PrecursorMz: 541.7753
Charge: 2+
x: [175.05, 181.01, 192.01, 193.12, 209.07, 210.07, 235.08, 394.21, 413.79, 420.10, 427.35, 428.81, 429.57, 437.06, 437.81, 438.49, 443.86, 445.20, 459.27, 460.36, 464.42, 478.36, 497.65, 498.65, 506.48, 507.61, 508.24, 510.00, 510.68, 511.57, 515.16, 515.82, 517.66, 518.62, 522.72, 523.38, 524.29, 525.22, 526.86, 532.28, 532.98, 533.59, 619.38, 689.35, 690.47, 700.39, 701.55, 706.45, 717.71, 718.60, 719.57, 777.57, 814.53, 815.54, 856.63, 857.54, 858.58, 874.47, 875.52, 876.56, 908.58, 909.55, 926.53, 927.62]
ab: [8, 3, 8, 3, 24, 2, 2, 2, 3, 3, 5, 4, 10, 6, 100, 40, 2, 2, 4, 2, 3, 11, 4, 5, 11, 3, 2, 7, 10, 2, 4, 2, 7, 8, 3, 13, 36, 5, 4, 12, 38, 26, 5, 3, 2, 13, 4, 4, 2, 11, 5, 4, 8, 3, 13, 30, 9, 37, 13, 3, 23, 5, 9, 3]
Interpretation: AHPASGGSSRR
Estimated confidence: 99%
Formula: C42H71N19O15; Calculated monoisotopic mass: 1081.5377 Da; Intensity explained: 46%; Source protein: Phosphopentomutase (Pgm2, Q7TSV4); Taxon: Mus musculus; Neutral mass: 1081.536 Da
Matched peaks: 175.05: y1; 181.01: a2; 209.07: b2; 437.81: y9++; 464.42: b5; 506.48: y10++; 532.98: parent-H2O++; 533.59: parent-NH3++; 619.38: y6; 689.35: y7-NH3; 706.45: y7; 874.47: y9; 875.52: y9 isotope; 908.58: b10; 909.55: b10 isotope

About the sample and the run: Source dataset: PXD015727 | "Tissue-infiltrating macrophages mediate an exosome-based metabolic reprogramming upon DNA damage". The sample analysed here came from Mus musculus. Recorded for this sample: run type: fraction series; material: bone marrow-derived macrophage conditioned medium; medium: serum-free medium; time: 24 hours culture; extract: SDS-PAGE gel slices, in-gel trypsin digest. The digestion used trypsin. The data come from LTQ Orbitrap. MS2 resolution: low (0.5 m/z tolerance).